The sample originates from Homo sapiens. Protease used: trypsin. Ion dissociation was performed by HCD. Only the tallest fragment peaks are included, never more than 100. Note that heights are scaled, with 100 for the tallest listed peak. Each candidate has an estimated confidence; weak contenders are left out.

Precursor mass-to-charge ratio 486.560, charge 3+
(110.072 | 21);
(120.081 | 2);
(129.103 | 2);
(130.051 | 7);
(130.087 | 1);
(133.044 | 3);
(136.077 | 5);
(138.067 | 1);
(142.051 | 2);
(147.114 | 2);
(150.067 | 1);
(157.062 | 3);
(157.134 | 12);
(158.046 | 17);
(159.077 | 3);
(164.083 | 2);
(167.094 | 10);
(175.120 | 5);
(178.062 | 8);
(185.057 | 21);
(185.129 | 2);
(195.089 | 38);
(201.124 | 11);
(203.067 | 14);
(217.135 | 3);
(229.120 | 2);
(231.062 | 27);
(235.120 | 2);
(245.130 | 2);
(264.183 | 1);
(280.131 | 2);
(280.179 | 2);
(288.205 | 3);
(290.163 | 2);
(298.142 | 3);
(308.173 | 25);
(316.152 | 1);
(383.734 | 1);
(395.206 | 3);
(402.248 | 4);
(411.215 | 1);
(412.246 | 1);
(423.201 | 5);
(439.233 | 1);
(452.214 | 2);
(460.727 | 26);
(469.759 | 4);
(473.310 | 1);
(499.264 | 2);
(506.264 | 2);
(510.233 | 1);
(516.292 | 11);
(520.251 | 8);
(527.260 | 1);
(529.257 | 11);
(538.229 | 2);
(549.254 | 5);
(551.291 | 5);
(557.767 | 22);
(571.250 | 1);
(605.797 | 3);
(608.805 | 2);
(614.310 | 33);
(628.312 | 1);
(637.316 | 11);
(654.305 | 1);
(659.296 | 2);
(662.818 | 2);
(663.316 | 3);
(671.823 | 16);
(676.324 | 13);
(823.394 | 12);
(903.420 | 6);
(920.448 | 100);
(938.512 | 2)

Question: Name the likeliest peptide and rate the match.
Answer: N(deam)DLGHPFC(cam)NNLR, probability 99%

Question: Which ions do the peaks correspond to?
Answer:
ion	m/z
y7	920.45
internal GH	195.09
y10²⁺	614.31
b2	231.06
y7²⁺	460.73
internal LGH	308.17
y9²⁺	557.77
immonium H	110.07
y11²⁺	671.82
a2	203.07
y5	676.32
y6	823.39
internal DL-CO	201.12
y8²⁺	529.26
y4	516.29
internal GH-CO	167.09
y7-NH3	903.42
y9-NH3²⁺	549.25
internal DLGH	423.20
y1	175.12
y3	402.25
y2	288.21
y11-NH3²⁺	663.32
internal PF-CO	217.14
immonium C(cam)	133.04
y10-NH3²⁺	605.80
internal HP	235.12
y11-H2O²⁺	662.82
immonium F	120.08
y7-NH3²⁺	452.21
b5	538.23
internal PF	245.13
y5-NH3	659.30
y4-NH3	499.26
internal DL	229.12
a5	510.23
a3	316.15

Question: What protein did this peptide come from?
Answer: Glycogen debranching enzyme (AGL, P35573), residues 950 to 961.

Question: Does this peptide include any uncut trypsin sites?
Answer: Missed sites: 0.